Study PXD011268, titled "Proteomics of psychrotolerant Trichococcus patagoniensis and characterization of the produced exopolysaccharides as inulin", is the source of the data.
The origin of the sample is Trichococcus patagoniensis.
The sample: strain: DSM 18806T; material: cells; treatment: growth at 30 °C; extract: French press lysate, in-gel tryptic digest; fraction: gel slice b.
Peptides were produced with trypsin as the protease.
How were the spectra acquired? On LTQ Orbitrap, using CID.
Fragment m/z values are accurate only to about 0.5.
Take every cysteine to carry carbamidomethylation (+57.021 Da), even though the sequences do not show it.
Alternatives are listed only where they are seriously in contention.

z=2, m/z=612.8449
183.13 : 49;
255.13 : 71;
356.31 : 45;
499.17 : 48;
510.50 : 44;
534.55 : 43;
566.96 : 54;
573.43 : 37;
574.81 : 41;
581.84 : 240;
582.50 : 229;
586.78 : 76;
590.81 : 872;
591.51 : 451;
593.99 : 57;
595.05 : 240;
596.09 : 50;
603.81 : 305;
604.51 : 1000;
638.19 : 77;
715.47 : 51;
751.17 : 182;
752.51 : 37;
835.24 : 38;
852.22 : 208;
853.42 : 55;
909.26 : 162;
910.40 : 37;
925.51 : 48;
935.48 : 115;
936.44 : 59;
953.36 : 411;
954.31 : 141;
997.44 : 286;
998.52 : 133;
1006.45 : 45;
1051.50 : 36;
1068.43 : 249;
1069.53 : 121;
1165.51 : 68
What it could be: {"RAPGQGALTTPR": "99%"}
PTMs: none
Molecular formula: C51H89N19O16
Theoretical neutral mass: 1223.6735 Da
Explained intensity: 53%
Cleavages seen: 6 of 11
Protein: Chorismate synthase (aroC, A0A2T5IN05)
Location: 47-58
Taxon: Trichococcus patagoniensis
Observed mass: 1223.675 Da
Order not fixed by the main ion series: P3-A7, P11-R12
Matched peaks: 997.44 is y10, 499.17 is y10^2, 1068.43 is y11, 638.19 is b7, 751.17 is b8, 852.22 is b9, 953.36 is b10, 255.13 is y2-NH3, 1051.50 is y11-NH3, 835.24 is b9-NH3, 935.48 is b10-H2O, 603.81 is parent-H2O^2, 604.51 is parent-NH3^2, 853.42 is b9 13C, 954.31 is b10 13C, 998.52 is y10 13C, 1069.53 is y11 13C